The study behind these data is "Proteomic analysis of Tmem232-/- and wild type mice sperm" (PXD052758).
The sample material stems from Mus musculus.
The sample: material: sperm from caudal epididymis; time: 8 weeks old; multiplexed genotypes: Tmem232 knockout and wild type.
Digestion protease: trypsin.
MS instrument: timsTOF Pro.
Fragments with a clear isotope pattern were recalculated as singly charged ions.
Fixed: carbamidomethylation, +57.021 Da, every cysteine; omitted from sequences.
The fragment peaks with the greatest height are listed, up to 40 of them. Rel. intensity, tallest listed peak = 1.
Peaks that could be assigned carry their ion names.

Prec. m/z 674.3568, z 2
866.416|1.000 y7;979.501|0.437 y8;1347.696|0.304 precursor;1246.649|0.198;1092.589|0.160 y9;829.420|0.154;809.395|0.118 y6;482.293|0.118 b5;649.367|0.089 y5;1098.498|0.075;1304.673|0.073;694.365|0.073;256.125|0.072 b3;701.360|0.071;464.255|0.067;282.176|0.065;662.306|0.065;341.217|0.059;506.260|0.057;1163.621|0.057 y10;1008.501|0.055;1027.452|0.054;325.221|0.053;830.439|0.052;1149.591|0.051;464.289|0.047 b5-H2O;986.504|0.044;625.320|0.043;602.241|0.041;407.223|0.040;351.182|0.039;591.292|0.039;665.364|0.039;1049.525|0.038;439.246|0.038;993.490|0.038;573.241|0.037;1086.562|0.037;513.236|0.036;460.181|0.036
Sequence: SPALIGCFIVDR, 99%
Elemental formula: C60H98N16O17S | Monoisotopic mass: 1346.7017 Da | Matched intensity: 58% | Cleavages seen: 6 of 11 | Protein match: Polypeptide N-acetylgalactosaminyltransferase 18 (Galnt18, Q8K1B9) | Species: Mus musculus | Observed mass: 1346.699 Da | Order not fixed by the main ion series: S1-P2, F8-R12